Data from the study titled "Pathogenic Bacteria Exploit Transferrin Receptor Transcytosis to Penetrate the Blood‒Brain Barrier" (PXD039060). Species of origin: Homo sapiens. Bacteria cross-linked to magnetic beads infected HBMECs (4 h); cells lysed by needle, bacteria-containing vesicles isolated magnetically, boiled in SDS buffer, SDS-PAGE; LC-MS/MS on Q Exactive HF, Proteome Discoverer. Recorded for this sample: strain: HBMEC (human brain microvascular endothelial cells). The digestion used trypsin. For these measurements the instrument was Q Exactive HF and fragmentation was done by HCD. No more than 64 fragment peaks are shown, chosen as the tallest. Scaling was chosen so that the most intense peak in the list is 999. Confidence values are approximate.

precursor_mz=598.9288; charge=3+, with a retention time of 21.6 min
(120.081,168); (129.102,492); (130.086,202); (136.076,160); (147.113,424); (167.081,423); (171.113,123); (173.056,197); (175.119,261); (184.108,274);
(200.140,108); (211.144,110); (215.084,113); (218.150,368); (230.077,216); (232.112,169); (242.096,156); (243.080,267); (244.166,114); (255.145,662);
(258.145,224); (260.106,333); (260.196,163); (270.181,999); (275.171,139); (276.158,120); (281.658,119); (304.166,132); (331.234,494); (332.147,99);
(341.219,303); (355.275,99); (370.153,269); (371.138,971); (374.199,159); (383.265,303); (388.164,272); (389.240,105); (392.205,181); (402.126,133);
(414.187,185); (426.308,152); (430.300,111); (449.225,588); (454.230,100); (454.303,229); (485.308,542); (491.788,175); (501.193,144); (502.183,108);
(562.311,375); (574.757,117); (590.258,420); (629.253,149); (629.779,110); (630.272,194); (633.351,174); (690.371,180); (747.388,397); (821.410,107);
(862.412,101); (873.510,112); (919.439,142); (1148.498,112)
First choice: QMQMQGGDGDGGALGHHV
Confidence: 99%
Runners-up: none
Chemical formula: C71H111N25O26S2
Calculated mass: 1793.7574 Da
Mass error: +4.0 ppm
Bond coverage: 12 of 17
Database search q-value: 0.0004
Source protein: Septin-2 (SEPTIN2, Q15019)
Location: 344-361
Protein's organism: Homo sapiens
Termini: one end was not made by the enzyme
Peaks accounted for:
(120.081,168) "unknown"; (129.102,492) "unknown"; (130.086,202) "unknown"; (136.076,160) "unknown"; (147.113,424) "unknown"; (167.081,423) "unknown"; (171.113,123) "LG internal"; (173.056,197) "GD internal"; (175.119,261) "unknown"; (184.108,274) "unknown";
(200.140,108) "unknown"; (211.144,110) "unknown"; (215.084,113) "unknown"; (218.150,368) "unknown"; (230.077,216) "GGD internal"; (232.112,169) "a2"; (242.096,156) "b2-H2O"; (243.080,267) "b2-NH3"; (244.166,114) "unknown"; (255.145,662) "y2";
(258.145,224) "unknown"; (260.106,333) "b2"; (260.196,163) "unknown"; (270.181,999) "unknown"; (275.171,139) "unknown"; (276.158,120) "unknown"; (281.658,119) "y5++"; (304.166,132) "unknown"; (331.234,494) "unknown"; (332.147,99) "GHH internal";
(341.219,303) "unknown"; (355.275,99) "unknown"; (370.153,269) "b3-H2O"; (371.138,971) "b3-NH3"; (374.199,159) "y8++"; (383.265,303) "unknown"; (388.164,272) "b3"; (389.240,105) "unknown"; (392.205,181) "y3"; (402.126,133) "unknown";
(414.187,185) "unknown"; (426.308,152) "unknown"; (430.300,111) "unknown"; (449.225,588) "y4"; (454.230,100) "unknown"; (454.303,229) "unknown"; (485.308,542) "unknown"; (491.788,175) "unknown"; (501.193,144) "b4-H2O"; (502.183,108) "b4-NH3";
(562.311,375) "y5"; (574.757,117) "y13++"; (590.258,420) "unknown"; (629.253,149) "b5-H2O"; (629.779,110) "y14-H2O++"; (630.272,194) "y14-NH3++"; (633.351,174) "y6"; (690.371,180) "y7"; (747.388,397) "y8"; (821.410,107) "unknown";
(862.412,101) "y9"; (873.510,112) "unknown"; (919.439,142) "y10"; (1148.498,112) "y13"